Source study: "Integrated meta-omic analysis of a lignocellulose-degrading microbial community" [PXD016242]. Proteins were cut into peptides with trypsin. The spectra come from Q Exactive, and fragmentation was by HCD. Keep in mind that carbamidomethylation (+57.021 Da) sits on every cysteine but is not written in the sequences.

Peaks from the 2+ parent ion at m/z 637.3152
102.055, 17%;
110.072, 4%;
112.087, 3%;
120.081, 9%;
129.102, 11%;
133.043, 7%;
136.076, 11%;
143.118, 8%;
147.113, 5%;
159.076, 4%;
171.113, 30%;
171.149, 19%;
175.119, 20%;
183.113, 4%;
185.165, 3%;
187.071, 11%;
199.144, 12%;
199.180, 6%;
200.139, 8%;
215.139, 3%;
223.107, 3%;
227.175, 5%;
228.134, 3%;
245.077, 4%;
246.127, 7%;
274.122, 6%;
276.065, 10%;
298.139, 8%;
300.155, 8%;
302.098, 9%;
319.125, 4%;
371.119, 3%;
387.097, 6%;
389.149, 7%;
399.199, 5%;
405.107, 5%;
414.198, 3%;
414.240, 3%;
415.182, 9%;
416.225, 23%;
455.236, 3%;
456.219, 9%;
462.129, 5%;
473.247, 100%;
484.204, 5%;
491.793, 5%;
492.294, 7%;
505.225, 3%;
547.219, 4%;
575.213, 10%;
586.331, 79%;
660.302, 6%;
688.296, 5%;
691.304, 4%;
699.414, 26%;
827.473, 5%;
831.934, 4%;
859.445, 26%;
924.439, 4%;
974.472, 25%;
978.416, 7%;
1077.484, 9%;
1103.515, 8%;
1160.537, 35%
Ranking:
1. IGEDCIIGPGSR (0.99)
PTMs: only the fixed ones; Chemical formula: C52H88N16O19S; Intensity explained: 76%; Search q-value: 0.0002; Protein: Bifunctional protein GlmU (glmU, A3DIP9); Taxon: Acetivibrio thermocellus; Neutral mass: 1272.616 Da; Order not fixed by the main ion series: P9-S11
Matched peaks: 102.055 -> immonium E; 112.087 -> immonium R-NH3; 133.043 -> immonium C(cam); 143.118 -> a2; 159.076 -> int(GE-CO); 171.113 -> b2; 175.119 -> y1; 187.071 -> int(GE); 199.180 -> int(II-CO); 227.175 -> int(II); 245.077 -> int(ED); 246.127 -> int(CI-CO); 274.122 -> int(CI); 276.065 -> int(DC); 300.155 -> b3; 302.098 -> int(GED); 387.097 -> int(EDC-H2O); 389.149 -> int(DCI); 399.199 -> y4-NH3; 405.107 -> int(EDC); 415.182 -> b4; 416.225 -> y4; 455.236 -> y5-H2O; 456.219 -> y5-NH3; 462.129 -> int(GEDC); 473.247 -> y5; 547.219 -> a5; 575.213 -> b5; 586.331 -> y6; 660.302 -> a6; 688.296 -> b6; 699.414 -> y7; 859.445 -> y8; 974.472 -> y9; 1103.515 -> y10; 1160.537 -> y11